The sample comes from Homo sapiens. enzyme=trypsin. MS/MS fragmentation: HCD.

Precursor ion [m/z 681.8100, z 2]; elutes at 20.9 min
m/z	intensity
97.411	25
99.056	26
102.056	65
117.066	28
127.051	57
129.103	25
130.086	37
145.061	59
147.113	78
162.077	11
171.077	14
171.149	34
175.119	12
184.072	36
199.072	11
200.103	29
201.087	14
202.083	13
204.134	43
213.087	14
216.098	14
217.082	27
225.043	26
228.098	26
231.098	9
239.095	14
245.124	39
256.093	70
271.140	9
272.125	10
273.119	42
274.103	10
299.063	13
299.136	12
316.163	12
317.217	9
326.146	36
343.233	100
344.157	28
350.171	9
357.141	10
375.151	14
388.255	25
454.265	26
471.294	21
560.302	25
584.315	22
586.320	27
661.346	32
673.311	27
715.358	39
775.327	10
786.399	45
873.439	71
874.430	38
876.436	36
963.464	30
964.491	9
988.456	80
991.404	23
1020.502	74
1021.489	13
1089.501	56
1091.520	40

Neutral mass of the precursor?
From (m/z − 1.00728) × 2 we get 1361.605 Da.

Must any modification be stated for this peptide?
Affirmative: deamidation on Q8.

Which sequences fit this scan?
GSETDSAQ(deam)DQPVK - 90%

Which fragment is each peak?
147.11: y(1) +K, 343.23: y(3) +PV, 471.29: y(4) +Q, 586.32: y(5) +D, 715.36: y(6) +Q(deam), 786.40: y(7) +A, 873.44: y(8) +S, 988.46: y(9) +D, 1089.50: y(10) +T, 145.06: b(2) +GS, 274.10: b(3) +E, 375.15: b(4) +T, 129.10: y(1)-H2O, 130.09: y(1)-NH3, 454.27: y(4)-NH3, 127.05: b(2)-H2O, 256.09: b(3)-H2O, 357.14: b(4)-H2O, 117.07: a(2), 199.07: internal SE-H2O, 201.09: internal AQ(deam), 213.09: internal ET-H2O, 217.08: internal SE, 231.10: internal ET, 102.06: imm. E

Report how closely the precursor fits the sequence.
theoretical_mz=681.8046; error=+7.9 ppm.